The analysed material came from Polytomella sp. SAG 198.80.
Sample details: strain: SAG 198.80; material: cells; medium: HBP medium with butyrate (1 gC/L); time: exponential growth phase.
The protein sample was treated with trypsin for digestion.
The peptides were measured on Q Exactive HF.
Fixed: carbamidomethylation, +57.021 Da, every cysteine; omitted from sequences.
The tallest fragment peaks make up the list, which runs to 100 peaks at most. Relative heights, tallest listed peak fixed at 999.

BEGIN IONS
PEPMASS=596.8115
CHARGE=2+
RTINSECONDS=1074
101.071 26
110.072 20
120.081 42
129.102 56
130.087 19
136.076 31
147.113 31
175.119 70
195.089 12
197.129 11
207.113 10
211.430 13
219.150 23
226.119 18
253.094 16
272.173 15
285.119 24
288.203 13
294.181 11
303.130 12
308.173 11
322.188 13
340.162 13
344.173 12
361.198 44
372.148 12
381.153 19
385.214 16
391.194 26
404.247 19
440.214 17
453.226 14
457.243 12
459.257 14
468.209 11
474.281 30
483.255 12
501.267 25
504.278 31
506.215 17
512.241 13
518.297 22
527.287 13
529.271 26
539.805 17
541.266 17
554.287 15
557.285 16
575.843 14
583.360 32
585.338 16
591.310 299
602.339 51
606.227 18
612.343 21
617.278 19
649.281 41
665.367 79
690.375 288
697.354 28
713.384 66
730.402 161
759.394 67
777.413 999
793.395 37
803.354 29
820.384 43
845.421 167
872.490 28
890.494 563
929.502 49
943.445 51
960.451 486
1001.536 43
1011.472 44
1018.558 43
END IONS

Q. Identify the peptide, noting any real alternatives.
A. SSQLSVSLSER
Est. probability: 0.99
Competing matches: -

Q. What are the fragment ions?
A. 175.119 y1 +R, 391.194 y3 +SE, 504.278 y4 +L, 591.310 y5 +S, 690.375 y6 +V, 777.413 y7 +S, 890.494 y8 +L, 1018.558 y9 +Q, 303.130 b3 +SSQ, 759.394 y7-H2O, 872.490 y8-H2O, 1001.536 y9-NH3, 501.267 y9-NH3^2, 285.119 b3-H2O, 101.071 imm. Q

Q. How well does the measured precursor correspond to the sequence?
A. Since the calculated m/z is 596.8120, the error works out to -0.9 ppm.

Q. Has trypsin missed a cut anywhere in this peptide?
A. None present.